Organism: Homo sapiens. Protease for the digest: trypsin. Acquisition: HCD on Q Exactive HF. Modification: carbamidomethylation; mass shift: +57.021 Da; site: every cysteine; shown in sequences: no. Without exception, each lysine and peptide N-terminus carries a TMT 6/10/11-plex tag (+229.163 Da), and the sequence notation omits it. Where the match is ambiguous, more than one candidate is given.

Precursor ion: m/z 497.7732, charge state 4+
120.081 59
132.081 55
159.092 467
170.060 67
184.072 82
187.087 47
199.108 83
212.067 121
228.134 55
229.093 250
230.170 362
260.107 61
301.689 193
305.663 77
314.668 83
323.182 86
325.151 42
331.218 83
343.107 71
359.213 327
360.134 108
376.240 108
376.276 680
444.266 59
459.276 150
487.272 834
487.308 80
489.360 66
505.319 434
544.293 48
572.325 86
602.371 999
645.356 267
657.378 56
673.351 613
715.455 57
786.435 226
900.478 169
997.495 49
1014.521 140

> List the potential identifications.
  EQWLNNMQIPEK 99%

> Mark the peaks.
- 159.092: imm. W
- 228.134: LN internal
- 229.093: NN internal
- 230.170: tag ion
- 260.107: MQ internal
- 301.689: y3^2+
- 331.218: a1
- 359.213: b1
- 360.134: NNM internal
- 376.276: y1
- 459.276: a2
- 487.272: b2
- 487.308: y2-H2O
- 505.319: y2
- 602.371: y3
- 645.356: a3
- 673.351: b3
- 715.455: y4
- 786.435: b4
- 900.478: b5
- 997.495: b6-NH3
- 1014.521: b6

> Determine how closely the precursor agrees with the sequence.
Using the theoretical m/z of 497.7723, one obtains an error of +1.7 ppm.

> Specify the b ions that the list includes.
b1, b2, b3, b4, b5 and b6.

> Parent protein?
Spectrin beta chain, non-erythrocytic 1 (SPTBN1, Q01082), residues 869 to 880.

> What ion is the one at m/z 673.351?
m/z 673.351, ion b3, the first 3 residues (EQW), charge 1+.